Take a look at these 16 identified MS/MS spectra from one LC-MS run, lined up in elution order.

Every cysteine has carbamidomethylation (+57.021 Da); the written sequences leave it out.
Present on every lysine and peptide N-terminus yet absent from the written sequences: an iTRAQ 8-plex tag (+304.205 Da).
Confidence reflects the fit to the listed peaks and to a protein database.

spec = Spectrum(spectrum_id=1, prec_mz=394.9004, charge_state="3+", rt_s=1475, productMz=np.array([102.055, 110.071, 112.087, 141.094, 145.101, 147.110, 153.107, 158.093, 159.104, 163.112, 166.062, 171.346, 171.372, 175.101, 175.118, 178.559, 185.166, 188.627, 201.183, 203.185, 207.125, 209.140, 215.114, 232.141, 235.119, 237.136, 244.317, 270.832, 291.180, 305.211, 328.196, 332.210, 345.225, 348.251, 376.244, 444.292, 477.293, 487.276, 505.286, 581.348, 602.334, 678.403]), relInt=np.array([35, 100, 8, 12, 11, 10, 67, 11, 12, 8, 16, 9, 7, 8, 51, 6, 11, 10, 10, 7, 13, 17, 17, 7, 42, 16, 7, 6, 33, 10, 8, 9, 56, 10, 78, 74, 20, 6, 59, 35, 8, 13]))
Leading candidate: AEPHVLGR, 99%
Calculated mass: 1181.6824 Da
From protein: MAX gene-associated protein (MGA, A0A452DZP5)
Measured neutral mass: 1181.679 Da
Peak labels:
102.055	immonium E
110.071	immonium H
112.087	immonium R-NH3
158.093	y(1)-NH3
175.118	y(1)
207.125	int PH-CO
209.140	int HV-CO
215.114	y(2)-NH3
232.141	y(2)
235.119	int PH
237.136	int HV
291.180	y(5)^2
305.211	cleaved tag
328.196	y(3)-NH3
345.225	y(3)
348.251	a(1)
376.244	b(1)
444.292	y(4)
477.293	a(2)
487.276	b(2)-H2O
505.286	b(2)
581.348	y(5)
602.334	b(3)
678.403	y(6)

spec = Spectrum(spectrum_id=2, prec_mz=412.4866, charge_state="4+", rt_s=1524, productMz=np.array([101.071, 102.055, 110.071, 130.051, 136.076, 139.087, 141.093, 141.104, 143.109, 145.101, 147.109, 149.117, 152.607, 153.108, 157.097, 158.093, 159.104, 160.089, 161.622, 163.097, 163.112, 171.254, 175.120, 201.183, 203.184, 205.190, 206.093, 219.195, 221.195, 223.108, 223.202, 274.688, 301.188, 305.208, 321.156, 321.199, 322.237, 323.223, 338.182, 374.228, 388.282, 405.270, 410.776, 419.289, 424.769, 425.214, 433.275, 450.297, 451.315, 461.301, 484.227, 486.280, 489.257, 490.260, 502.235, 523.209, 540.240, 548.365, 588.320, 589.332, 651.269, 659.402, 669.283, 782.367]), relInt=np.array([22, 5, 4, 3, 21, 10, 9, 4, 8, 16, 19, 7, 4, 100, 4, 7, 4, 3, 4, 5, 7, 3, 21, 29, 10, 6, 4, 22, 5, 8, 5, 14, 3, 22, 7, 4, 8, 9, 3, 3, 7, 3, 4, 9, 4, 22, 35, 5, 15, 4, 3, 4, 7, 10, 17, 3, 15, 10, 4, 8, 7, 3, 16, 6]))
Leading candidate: QKLEDSYR, 99%
Calculated mass: 1645.9249 Da
Measured neutral mass: 1645.917 Da
Peak labels:
101.071	immonium Q
102.055	immonium E
136.076	immonium Y
158.093	y(1)-NH3
175.120	y(1)
321.156	y(2)-NH3
338.182	y(2)
425.214	y(3)
433.275	b(1)
523.209	y(4)-NH3
540.240	y(4)
651.269	y(5)-H2O
669.283	y(5)
782.367	y(6)

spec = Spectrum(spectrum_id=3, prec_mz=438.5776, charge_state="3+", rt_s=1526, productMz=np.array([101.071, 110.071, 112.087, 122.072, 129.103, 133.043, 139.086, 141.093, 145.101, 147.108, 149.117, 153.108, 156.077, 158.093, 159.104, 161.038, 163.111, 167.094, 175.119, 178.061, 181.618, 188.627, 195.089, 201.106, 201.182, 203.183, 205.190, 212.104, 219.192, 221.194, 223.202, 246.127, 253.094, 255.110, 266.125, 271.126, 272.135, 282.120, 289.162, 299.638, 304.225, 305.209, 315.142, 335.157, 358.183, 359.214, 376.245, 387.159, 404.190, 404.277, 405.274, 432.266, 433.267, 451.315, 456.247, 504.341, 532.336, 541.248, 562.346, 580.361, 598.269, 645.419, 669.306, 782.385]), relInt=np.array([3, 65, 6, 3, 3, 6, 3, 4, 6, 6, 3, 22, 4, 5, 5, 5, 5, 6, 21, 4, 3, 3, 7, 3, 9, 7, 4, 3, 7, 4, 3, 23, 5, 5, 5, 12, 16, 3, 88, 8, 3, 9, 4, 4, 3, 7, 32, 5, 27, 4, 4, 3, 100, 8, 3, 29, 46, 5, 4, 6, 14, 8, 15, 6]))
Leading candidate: AGVLAGHDNR, 99%
Calculated mass: 1312.7155 Da
Measured neutral mass: 1312.711 Da
Peak labels:
110.071	immonium H
112.087	immonium R-NH3
158.093	y(1)-NH3
167.094	int GH-CO
175.119	y(1)
195.089	int GH
253.094	int HD
266.125	int AGH
271.126	y(4)^2
272.135	y(2)-NH3
289.162	y(2)
299.638	y(5)^2
335.157	y(6)^2
376.245	b(1)
387.159	y(3)-NH3
404.190	y(3)
405.274	a(2)
433.267	b(2)
504.341	a(3)
532.336	b(3)
541.248	y(4)
598.269	y(5)
645.419	b(4)
669.306	y(6)
782.385	y(7)

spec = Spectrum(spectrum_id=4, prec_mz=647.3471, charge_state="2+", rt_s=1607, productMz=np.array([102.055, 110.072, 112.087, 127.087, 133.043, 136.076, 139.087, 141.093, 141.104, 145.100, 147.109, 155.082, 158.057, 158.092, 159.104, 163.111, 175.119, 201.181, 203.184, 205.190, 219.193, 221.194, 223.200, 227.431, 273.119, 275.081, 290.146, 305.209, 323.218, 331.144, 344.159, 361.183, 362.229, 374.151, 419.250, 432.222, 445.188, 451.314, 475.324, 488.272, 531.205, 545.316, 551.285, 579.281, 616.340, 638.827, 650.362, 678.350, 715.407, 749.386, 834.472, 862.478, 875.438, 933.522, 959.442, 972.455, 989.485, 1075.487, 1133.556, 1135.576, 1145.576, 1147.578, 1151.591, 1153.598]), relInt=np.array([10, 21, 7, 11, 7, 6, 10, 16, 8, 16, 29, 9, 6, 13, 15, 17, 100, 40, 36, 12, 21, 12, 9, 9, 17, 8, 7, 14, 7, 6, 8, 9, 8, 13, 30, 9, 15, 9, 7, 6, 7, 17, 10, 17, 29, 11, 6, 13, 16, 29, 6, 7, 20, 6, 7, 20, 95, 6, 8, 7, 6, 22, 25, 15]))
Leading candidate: NCVAIAADR, 99%
Calculated mass: 1292.6814 Da
From protein: Proteasome subunit beta (PSMB3, A0A452EB57)
Measured neutral mass: 1292.680 Da
Peak labels:
112.087	immonium R-NH3
133.043	immonium C(cam)
158.092	y(1)-NH3
175.119	y(1)
273.119	y(2)-NH3
290.146	y(2)
331.144	int CVA
344.159	y(3)-NH3
361.183	y(3)
419.250	b(1)
432.222	y(4)
551.285	a(2)
579.281	b(2)
616.340	y(6)
638.827	parent-NH3^2
650.362	a(3)
678.350	b(3)
715.407	y(7)
749.386	b(4)
862.478	b(5)
875.438	y(8)
933.522	b(6)

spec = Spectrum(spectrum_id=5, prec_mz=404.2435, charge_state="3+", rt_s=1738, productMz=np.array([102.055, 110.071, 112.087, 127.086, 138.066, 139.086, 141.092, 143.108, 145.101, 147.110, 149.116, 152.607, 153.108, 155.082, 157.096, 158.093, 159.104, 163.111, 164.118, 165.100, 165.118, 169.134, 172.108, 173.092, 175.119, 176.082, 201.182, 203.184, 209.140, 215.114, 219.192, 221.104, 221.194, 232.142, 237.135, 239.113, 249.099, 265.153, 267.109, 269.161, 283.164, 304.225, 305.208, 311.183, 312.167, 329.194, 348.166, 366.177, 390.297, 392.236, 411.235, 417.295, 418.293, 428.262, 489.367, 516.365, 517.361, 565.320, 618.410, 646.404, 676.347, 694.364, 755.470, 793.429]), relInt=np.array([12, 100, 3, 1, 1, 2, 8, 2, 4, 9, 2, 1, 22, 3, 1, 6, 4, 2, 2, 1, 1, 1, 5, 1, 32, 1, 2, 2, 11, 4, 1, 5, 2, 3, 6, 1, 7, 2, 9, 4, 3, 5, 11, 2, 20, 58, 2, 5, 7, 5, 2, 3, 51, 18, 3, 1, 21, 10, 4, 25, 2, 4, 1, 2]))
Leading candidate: LVEHVPGR, 99%
Calculated mass: 1209.7137 Da
Measured neutral mass: 1209.709 Da
Peak labels:
102.055	immonium E
110.071	immonium H
112.087	immonium R-NH3
127.086	int PG-CO
155.082	int PG
158.093	y(1)-NH3
165.100	y(3)^2
175.119	y(1)
209.140	int HV-CO
215.114	y(2)-NH3
232.142	y(2)
237.135	int HV
239.113	int EH-CO
249.099	int EH-H2O
267.109	int EH
283.164	y(5)^2
311.183	y(3)-H2O
312.167	y(3)-NH3
329.194	y(3)
348.166	int VEH-H2O
366.177	int VEH
392.236	b(4)^2
411.235	y(4)-NH3
418.293	b(1)
428.262	y(4)
489.367	a(2)
517.361	b(2)
565.320	y(5)
618.410	a(3)
646.404	b(3)
676.347	y(6)-H2O
694.364	y(6)
793.429	y(7)

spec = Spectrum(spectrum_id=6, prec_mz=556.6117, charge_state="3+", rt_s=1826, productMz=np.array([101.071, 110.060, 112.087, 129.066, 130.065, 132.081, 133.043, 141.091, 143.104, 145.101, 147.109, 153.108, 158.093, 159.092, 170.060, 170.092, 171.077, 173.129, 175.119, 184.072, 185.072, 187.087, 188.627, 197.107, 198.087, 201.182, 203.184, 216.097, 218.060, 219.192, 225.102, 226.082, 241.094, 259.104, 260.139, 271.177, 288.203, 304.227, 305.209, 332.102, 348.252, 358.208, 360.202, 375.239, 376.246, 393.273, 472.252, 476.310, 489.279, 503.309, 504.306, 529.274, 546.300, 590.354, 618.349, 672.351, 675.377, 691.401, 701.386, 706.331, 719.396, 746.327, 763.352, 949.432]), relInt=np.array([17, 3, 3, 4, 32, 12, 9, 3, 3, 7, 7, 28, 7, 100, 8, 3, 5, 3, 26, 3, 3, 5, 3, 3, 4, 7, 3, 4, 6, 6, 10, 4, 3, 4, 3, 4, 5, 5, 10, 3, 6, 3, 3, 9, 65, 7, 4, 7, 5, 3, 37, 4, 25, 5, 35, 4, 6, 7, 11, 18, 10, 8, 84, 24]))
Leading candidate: AQNTWGCGNSLR, 99%
Calculated mass: 1666.8152 Da
Measured neutral mass: 1666.813 Da
Peak labels:
101.071	immonium Q
112.087	immonium R-NH3
133.043	immonium C(cam)
158.093	y(1)-NH3
159.092	immonium W
175.119	y(1)
198.087	int NT-H2O
216.097	int NT
218.060	int GC
241.094	int GNS-H2O
259.104	int GNS
271.177	y(2)-NH3
288.203	y(2)
332.102	int CGN
348.252	a(1)
358.208	y(3)-NH3
375.239	y(3)
376.246	b(1)
472.252	y(4)-NH3
476.310	a(2)
489.279	y(4)
504.306	b(2)
529.274	y(5)-NH3
546.300	y(5)
590.354	a(3)
618.349	b(3)
691.401	a(4)
701.386	b(4)-H2O
706.331	y(6)
719.396	b(4)
746.327	y(7)-NH3
763.352	y(7)
949.432	y(8)

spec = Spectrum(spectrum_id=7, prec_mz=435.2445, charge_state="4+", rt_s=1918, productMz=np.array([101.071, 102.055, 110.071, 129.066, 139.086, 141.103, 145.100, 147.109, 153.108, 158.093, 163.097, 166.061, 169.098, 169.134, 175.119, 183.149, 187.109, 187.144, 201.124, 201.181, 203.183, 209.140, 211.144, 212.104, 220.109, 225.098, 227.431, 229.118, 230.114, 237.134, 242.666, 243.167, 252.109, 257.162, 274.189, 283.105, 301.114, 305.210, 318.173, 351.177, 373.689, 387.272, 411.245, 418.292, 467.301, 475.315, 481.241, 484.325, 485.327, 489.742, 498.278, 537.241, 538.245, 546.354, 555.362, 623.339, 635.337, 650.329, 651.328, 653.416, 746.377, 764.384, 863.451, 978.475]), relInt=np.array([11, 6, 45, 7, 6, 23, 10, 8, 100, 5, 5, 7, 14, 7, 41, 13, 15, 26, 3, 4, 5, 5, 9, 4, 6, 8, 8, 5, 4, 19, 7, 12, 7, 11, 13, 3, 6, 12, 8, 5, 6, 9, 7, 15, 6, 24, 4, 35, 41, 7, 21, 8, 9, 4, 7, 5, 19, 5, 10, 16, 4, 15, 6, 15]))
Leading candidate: LGATIDVEHSHVR, 99%
Calculated mass: 1736.9476 Da
Measured neutral mass: 1736.949 Da
Peak labels:
102.055	immonium E
110.071	immonium H
158.093	y(1)-NH3
175.119	y(1)
212.104	int GAT-H2O
230.114	int GAT
257.162	y(2)-NH3
274.189	y(2)
305.210	cleaved tag
318.173	y(5)^2
373.689	y(6)-H2O^2
411.245	y(3)
418.292	b(1)
475.315	b(2)
489.742	y(8)^2
498.278	y(4)
546.354	b(3)
635.337	y(5)
746.377	y(6)-H2O
764.384	y(6)
863.451	y(7)
978.475	y(8)

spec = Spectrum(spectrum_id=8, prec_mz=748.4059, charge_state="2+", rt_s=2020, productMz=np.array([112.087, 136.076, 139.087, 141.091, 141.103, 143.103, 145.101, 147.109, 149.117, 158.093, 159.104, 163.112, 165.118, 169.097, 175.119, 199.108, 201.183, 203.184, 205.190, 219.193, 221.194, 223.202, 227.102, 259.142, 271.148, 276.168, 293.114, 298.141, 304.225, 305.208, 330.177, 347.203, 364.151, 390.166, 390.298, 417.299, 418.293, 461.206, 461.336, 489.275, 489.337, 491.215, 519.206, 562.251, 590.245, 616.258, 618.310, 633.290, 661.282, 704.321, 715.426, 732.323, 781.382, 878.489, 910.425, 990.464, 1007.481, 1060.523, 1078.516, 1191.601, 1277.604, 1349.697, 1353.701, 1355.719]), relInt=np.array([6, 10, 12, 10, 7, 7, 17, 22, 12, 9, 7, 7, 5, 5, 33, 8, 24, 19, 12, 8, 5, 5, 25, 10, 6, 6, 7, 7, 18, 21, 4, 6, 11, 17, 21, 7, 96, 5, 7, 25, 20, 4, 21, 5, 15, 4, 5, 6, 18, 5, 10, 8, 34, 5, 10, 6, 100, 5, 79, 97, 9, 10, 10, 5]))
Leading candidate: LAPEYEAAATR, 99%
Calculated mass: 1494.7985 Da
Measured neutral mass: 1494.797 Da
Peak labels:
112.087	immonium R-NH3
136.076	immonium Y
141.103	int AP-CO
158.093	y(1)-NH3
169.097	int AP
175.119	y(1)
199.108	int PE-CO
227.102	int PE
259.142	y(2)-NH3
276.168	y(2)
293.114	int EY
298.141	int APE
330.177	y(3)-NH3
347.203	y(3)
364.151	int YEA
390.166	int PEY
390.298	a(1)
418.293	b(1)
461.206	int APEY
461.336	a(2)
489.275	y(5)
489.337	b(2)
519.206	int PEYE
590.245	int PEYEA
618.310	y(6)
661.282	int PEYEAA
715.426	b(4)
781.382	y(7)
878.489	b(5)
910.425	y(8)
990.464	y(9)-NH3
1007.481	y(9)
1060.523	y(10)-H2O
1078.516	y(10)

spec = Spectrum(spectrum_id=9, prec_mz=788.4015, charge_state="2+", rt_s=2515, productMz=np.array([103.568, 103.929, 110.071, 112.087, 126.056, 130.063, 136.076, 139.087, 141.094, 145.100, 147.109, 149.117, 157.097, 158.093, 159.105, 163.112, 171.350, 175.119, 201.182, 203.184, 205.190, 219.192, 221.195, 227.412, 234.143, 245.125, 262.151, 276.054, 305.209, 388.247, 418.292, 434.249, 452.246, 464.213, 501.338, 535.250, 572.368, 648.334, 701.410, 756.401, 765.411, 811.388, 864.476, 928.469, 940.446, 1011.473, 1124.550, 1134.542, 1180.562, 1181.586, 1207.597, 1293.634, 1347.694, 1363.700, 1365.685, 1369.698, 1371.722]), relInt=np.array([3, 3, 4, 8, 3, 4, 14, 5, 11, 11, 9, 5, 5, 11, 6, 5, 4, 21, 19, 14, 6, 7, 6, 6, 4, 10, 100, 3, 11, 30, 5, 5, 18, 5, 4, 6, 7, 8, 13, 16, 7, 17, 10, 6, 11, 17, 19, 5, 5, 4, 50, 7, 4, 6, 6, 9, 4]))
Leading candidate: M(ox)LAEYLASDSR, 99%
Calculated mass: 1574.7917 Da
Measured neutral mass: 1574.788 Da
Peak labels:
112.087	immonium R-NH3
136.076	immonium Y
158.093	y(1)-NH3
175.119	y(1)
245.125	y(2)-NH3
262.151	y(2)
452.246	b(1)
464.213	y(4)
535.250	y(5)
572.368	b(3)-CH4SO
648.334	y(6)
701.410	b(4)-CH4SO
756.401	parent-CH4SO^2
765.411	b(4)
811.388	y(7)
864.476	b(5)-CH4SO
928.469	b(5)
940.446	y(8)
1011.473	y(9)
1124.550	y(10)

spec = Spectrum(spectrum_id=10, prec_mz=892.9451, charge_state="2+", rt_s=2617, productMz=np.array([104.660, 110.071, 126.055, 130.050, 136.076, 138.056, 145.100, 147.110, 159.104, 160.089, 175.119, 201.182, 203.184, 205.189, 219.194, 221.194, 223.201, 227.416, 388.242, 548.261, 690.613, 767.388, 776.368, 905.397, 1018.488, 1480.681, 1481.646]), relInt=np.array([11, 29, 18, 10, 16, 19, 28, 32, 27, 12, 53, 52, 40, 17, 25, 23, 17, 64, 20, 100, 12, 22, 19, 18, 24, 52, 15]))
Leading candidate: TMTELEIDMNQR, 90%
Calculated mass: 1783.8751 Da
From protein: Ubiquitin carboxyl-terminal hydrolase (USP5, A0A8C2N9C8)
Measured neutral mass: 1783.876 Da
Peak labels:
175.119	y(1)
548.261	y(4)
767.388	b(4)
776.368	y(6)
905.397	y(7)
1018.488	y(8)

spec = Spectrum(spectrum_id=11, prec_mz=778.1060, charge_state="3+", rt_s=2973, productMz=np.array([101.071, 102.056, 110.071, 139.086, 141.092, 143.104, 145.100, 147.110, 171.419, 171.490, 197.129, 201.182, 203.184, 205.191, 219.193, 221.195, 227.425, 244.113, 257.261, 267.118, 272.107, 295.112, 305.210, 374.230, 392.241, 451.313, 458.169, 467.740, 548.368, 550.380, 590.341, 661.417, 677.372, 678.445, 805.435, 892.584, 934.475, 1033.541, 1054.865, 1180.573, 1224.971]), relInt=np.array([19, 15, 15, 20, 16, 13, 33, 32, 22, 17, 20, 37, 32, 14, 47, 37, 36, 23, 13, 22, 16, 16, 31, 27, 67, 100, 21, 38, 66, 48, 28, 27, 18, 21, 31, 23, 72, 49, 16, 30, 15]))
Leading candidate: SPTSQEVM(ox)FLTIQVK, 99%
Calculated mass: 2331.2969 Da
Measured neutral mass: 2331.296 Da
Peak labels:
101.071	immonium Q
102.056	immonium E
305.210	cleaved tag
392.241	b(1)
451.313	y(1)
550.380	y(2)
590.341	b(3)
661.417	y(3)-NH3
677.372	b(4)
678.445	y(3)
805.435	b(5)
892.584	y(5)
934.475	b(6)
1033.541	b(7)
1180.573	b(8)

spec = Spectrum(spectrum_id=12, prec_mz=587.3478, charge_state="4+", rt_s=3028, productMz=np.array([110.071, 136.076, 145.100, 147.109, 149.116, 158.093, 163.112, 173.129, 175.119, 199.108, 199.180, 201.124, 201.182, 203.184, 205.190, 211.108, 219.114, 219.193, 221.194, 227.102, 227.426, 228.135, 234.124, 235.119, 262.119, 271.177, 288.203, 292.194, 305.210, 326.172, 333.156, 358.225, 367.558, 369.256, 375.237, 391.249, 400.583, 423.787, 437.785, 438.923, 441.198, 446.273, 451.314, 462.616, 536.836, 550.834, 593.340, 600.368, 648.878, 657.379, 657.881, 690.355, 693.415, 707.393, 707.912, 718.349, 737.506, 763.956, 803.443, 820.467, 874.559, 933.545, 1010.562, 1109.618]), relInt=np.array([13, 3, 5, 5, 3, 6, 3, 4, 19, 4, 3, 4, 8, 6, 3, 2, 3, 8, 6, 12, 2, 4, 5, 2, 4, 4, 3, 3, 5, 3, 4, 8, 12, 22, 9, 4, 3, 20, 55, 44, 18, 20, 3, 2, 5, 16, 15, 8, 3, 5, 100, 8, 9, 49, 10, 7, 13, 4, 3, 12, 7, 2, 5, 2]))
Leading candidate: KHPEVDVLINFASLR, 99%
Calculated mass: 2345.3681 Da
From protein: ATP-citrate synthase (ACLY, A0A8C2R286)
Measured neutral mass: 2345.362 Da
Peak labels:
110.071	immonium H
158.093	y(1)-NH3
173.129	int SL-CO
175.119	y(1)
199.108	int PE-CO
201.124	int SL
219.114	int FA
227.102	int PE
228.135	int IN
234.124	int NF-CO
235.119	int HP
262.119	int NF
271.177	y(2)-NH3
288.203	y(2)
292.194	b(2)^3
305.210	cleaved tag
333.156	int NFA
367.558	b(4)^3
369.256	b(1)^2
375.237	y(3)
400.583	b(5)^3
437.785	b(2)^2
438.923	b(6)^3
441.198	int PEVD
446.273	y(4)
550.834	b(4)^2
593.340	y(5)
600.368	b(5)^2
648.878	b(6)-H2O^2
657.881	b(6)^2
690.355	y(6)-NH3
707.393	y(6)
737.506	b(1)
763.956	b(8)^2
803.443	y(7)-NH3
820.467	y(7)
874.559	b(2)
933.545	y(8)

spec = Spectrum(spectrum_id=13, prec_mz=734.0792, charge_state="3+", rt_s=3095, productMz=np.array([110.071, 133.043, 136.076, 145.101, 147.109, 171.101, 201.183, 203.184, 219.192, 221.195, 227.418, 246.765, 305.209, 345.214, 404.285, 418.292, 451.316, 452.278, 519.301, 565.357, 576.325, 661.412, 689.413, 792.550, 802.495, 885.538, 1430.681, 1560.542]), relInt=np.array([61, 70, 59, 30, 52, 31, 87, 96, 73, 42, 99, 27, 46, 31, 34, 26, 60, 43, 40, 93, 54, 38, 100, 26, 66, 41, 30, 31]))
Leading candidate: VDGLLTCCSVLINK, 99%
Calculated mass: 2199.2217 Da
From protein: Dimethylarginine dimethylaminohydrolase 1 (DDAH1, A0A452FZF8)
Measured neutral mass: 2199.216 Da
Peak labels:
133.043	immonium C(cam)
305.209	cleaved tag
404.285	b(1)
451.316	y(1)
519.301	b(2)
565.357	y(2)
576.325	b(3)
661.412	y(3)-NH3
689.413	b(4)
802.495	b(5)
885.538	b(6)-H2O

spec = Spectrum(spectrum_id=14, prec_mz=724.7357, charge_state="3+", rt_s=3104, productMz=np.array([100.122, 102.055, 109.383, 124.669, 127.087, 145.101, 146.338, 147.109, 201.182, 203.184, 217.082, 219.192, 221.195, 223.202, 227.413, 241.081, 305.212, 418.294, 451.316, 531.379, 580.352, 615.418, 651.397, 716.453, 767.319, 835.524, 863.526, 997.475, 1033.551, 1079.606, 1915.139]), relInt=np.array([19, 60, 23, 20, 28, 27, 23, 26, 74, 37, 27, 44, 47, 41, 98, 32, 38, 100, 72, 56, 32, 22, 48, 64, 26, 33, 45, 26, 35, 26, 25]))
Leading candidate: LLGQFSEEELAAEK, 99%
Calculated mass: 2171.1935 Da
From protein: Biliverdin reductase A (BLVRA, A0A452F992)
Measured neutral mass: 2171.185 Da
Peak labels:
102.055	immonium E
305.212	cleaved tag
418.294	b(1)
451.316	y(1)
531.379	b(2)
580.352	y(2)
651.397	y(3)
716.453	b(4)
835.524	y(5)
863.526	b(5)
1079.606	b(7)

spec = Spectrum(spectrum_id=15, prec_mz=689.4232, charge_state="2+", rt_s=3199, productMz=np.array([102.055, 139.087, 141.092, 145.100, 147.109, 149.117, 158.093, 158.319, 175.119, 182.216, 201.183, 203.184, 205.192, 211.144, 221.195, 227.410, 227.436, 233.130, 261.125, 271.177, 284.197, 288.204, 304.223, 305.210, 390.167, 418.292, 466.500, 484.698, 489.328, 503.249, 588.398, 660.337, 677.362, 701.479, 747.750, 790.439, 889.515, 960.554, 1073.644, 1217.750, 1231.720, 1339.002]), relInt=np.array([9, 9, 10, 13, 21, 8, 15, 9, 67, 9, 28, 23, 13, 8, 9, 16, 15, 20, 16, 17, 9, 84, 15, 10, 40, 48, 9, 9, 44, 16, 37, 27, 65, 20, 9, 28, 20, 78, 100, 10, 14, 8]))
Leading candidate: LAVLPYELR, 99%
Calculated mass: 1376.8334 Da
From protein: RNA-binding protein NOB1 (NOB1, A0A8C2S412)
Measured neutral mass: 1376.832 Da
Peak labels:
102.055	immonium E
158.093	y(1)-NH3
175.119	y(1)
211.144	int LP
271.177	y(2)-NH3
284.197	int AVL
288.204	y(2)
305.210	cleaved tag
390.167	int PYE
418.292	b(1)
489.328	b(2)
503.249	int LPYE
588.398	b(3)
660.337	y(5)-NH3
677.362	y(5)
701.479	b(4)
790.439	y(6)
889.515	y(7)
960.554	y(8)

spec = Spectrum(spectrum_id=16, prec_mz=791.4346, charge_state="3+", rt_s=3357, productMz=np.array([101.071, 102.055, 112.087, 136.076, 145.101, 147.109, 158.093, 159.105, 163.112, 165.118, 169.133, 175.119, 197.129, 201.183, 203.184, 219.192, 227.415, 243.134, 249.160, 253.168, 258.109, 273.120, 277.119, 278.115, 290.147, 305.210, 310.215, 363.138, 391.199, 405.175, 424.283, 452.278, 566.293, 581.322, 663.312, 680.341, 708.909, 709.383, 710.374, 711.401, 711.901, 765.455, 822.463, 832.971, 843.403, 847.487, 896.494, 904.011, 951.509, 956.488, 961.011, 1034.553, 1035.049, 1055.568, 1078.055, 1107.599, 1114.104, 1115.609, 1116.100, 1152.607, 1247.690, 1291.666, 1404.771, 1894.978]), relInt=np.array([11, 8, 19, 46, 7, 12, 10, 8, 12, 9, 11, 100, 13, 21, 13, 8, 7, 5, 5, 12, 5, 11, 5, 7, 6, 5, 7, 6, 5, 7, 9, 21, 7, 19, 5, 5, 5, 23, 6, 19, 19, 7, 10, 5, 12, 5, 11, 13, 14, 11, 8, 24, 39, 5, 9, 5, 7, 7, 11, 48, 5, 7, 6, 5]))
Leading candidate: FEQLELRPVLYNYLDR, 99%
Calculated mass: 2371.2843 Da
From protein: Uncharacterized protein (LOC102189753, A0A452FKE5)
Measured neutral mass: 2371.282 Da
Peak labels:
101.071	immonium Q
102.055	immonium E
112.087	immonium R-NH3
136.076	immonium Y
158.093	y(1)-NH3
169.133	int PV-CO
175.119	y(1)
197.129	int PV
243.134	int LE
258.109	int EQ
273.120	y(2)-NH3
278.115	int YN
290.147	y(2)
305.210	cleaved tag
310.215	int PVL
391.199	int LYN
424.283	a(1)
452.278	b(1)
566.293	y(4)
581.322	b(2)
663.312	y(5)-NH3
680.341	y(5)
708.909	b(9)^2
709.383	b(3)
711.401	y(11)^2
711.901	y(11)^2 iso1
765.455	b(10)^2
822.463	b(4)
843.403	y(6)
896.494	y(14)^2
904.011	b(12)^2
951.509	b(5)
956.488	y(7)
961.011	y(15)^2
1055.568	y(8)
1152.607	y(9)
1291.666	y(10)-NH3
1404.771	y(11)-NH3

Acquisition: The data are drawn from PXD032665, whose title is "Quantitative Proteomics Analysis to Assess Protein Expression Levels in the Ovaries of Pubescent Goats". Organism of origin: Capra hircus. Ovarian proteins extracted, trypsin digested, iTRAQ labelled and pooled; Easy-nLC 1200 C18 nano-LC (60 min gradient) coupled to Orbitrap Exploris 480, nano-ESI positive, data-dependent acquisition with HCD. Enzyme used for proteolysis: trypsin.